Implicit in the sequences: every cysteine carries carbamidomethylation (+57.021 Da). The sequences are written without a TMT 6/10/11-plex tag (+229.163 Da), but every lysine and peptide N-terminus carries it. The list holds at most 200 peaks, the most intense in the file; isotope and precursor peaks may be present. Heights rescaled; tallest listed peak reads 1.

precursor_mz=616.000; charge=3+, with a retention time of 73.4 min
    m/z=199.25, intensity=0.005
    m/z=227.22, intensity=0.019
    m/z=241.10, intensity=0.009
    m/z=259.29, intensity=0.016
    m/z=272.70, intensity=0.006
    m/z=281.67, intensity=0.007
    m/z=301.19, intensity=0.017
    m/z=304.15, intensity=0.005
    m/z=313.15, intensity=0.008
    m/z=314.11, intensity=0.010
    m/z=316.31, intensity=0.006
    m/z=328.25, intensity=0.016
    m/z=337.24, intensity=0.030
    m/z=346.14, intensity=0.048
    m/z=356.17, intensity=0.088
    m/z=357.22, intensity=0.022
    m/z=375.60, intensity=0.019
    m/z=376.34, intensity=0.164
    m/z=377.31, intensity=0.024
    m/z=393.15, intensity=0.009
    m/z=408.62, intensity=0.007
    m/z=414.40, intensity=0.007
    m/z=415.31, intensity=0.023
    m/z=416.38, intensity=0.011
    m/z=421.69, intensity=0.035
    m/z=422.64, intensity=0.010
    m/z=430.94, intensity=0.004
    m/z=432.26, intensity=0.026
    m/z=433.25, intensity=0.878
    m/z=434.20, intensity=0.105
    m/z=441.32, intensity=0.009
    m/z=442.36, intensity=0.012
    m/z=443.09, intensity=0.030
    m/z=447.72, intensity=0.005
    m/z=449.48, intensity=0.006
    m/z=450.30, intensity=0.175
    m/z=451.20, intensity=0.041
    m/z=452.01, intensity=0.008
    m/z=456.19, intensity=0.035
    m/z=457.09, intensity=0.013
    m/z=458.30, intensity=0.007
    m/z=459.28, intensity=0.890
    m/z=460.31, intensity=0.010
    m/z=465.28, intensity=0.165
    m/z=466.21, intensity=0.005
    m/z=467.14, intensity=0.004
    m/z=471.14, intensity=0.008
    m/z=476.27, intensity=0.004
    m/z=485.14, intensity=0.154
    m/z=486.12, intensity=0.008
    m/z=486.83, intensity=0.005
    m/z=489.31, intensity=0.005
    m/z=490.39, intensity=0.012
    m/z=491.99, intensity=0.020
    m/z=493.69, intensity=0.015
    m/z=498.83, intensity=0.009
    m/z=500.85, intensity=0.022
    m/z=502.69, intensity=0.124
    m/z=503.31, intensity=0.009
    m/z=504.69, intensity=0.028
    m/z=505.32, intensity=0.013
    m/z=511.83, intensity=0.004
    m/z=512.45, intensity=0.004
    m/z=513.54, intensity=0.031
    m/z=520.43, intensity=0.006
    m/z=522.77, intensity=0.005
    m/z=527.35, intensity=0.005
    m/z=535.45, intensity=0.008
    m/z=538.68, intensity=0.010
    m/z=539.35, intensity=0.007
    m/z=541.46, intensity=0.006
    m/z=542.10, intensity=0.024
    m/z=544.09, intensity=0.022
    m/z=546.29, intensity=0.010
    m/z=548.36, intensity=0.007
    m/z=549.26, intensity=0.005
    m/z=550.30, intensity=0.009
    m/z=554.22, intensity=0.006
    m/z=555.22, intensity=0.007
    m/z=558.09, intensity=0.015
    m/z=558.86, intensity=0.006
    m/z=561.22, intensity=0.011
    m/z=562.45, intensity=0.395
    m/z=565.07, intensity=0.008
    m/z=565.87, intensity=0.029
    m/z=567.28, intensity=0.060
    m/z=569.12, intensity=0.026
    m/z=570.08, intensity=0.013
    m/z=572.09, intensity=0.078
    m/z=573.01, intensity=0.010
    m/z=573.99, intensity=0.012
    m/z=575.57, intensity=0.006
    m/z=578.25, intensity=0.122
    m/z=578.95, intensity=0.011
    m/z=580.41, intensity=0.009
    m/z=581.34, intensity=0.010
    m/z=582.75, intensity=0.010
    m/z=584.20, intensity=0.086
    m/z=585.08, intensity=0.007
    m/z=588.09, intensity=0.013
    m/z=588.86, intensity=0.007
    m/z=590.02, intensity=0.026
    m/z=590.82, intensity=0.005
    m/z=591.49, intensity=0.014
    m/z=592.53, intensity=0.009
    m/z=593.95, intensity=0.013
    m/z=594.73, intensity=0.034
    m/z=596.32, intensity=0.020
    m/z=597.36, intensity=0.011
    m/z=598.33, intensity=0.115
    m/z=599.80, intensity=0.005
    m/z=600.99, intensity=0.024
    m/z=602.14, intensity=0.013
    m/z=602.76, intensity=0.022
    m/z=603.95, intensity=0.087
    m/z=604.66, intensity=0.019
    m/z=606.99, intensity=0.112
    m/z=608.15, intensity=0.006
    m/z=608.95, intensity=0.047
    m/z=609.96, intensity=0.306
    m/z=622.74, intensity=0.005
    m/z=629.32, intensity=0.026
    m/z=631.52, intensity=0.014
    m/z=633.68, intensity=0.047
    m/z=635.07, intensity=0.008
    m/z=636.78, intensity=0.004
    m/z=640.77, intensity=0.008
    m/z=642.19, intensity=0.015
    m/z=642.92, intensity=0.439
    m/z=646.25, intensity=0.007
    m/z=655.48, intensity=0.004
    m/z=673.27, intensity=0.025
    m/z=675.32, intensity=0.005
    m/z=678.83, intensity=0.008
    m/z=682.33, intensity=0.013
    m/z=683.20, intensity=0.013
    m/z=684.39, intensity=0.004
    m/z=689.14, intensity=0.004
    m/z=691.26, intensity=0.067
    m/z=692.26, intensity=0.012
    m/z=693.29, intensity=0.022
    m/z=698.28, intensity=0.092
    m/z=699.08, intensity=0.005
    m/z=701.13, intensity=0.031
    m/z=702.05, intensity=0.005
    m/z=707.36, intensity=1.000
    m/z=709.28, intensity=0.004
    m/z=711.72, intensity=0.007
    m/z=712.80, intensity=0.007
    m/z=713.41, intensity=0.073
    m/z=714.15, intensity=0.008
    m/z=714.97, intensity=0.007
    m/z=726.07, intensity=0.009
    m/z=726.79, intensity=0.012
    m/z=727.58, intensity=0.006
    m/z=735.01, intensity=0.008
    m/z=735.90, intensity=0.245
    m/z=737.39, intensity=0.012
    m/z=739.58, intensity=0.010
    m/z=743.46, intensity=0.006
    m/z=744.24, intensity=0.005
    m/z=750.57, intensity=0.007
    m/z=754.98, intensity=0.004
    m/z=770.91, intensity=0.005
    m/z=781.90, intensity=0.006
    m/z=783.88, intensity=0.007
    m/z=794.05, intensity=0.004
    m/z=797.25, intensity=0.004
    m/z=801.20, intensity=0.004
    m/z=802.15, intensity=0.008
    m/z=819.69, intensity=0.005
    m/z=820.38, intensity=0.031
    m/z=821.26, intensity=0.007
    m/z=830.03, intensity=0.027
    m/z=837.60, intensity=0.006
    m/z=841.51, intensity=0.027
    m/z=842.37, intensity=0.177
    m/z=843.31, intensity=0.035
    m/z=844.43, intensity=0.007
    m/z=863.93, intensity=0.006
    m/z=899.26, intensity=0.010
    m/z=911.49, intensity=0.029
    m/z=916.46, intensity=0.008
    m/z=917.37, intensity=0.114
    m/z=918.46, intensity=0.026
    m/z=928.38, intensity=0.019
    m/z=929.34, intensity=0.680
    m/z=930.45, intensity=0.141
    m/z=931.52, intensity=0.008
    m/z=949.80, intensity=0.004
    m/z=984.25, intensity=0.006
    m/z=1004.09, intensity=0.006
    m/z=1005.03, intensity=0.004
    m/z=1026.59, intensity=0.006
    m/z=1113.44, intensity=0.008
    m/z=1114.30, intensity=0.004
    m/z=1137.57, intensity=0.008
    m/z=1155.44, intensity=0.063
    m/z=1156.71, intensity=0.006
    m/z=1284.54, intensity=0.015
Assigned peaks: y1 at 376.34, y2 at 433.25, y3 at 562.45, y4 at 691.26, y4²⁺ at 346.14, y5 at 820.38, y6 at 917.37, y6²⁺ at 459.28, y7²⁺ at 502.69, b4 at 584.20, b5 at 713.41, b6 at 842.37, b6²⁺ at 421.69, b7 at 929.34, b7²⁺ at 465.28, b9 at 1155.44, b9²⁺ at 578.25, b10²⁺ at 642.92, b11²⁺ at 707.36, b12²⁺ at 735.90, y4-H2O at 673.27, y6-H2O²⁺ at 450.30, b7-H2O at 911.49, b7-H2O²⁺ at 456.19, b8-H2O²⁺ at 504.69, b11-H2O²⁺ at 698.28, p-H2O³⁺ at 609.96, y1+i at 377.31, y2+i at 434.20, b4+i at 585.08, y4+i at 692.26, y5+i at 821.26, b6+i at 843.31, y6+i at 918.46, b7+i at 930.45
Candidates:
1) ALGLEESPEEEGK | near certain
Mods: only the fixed ones
Elemental formula: C74[13C]8H134N16[15N]2O29
Calculated monoisotopic mass: 1844.9773 Da
Cleavages seen: 9 of 12
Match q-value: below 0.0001
Protein match: Microtubule-associated protein 1A (Map1a, Q9QYR6)
Neutral mass: 1844.978 Da
Stretches of unproven order: A1-L4

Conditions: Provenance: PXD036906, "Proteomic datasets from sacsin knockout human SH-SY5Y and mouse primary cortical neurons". Organism: Mus musculus. Digestion: trypsin. The peptide ions were fragmented by CID. Low-resolution MS/MS; allow 0.5 m/z on fragment masses.